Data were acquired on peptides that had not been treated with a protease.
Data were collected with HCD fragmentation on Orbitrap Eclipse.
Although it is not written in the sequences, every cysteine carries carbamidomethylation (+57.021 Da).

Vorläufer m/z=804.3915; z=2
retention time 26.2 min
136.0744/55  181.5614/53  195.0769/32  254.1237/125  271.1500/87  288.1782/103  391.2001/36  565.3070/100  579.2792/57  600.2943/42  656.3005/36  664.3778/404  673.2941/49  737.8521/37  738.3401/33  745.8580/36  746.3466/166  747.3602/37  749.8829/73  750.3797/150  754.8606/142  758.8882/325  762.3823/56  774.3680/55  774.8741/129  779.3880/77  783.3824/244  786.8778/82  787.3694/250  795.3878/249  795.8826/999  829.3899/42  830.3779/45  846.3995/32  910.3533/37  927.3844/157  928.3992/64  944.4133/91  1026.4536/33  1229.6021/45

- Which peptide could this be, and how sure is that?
  NRCQNRDVRQYV
ID confidence: confident

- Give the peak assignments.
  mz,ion
136.0744,Imm-Y
254.1237,b2-NH3
271.1500,b2
391.2001,y3-H2O
565.3070,y4
600.2943,b9^2+
664.3778,y5
673.2941,b5
745.8580,b11^2+
747.3602,y11^2+
762.3823,y6-NH3
795.3878,p-H2O^2+
795.8826,p-NH3^2+
829.3899,b6
927.3844,b7-NH3
944.4133,b7
1026.4536,b8-NH3

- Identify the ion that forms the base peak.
  The signal at m/z 795.8826 is annotated p-NH3^2+: the whole peptide after loss of ammonia.

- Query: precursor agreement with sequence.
  The deviation from the calculated m/z of 804.3946 is -3.9 ppm.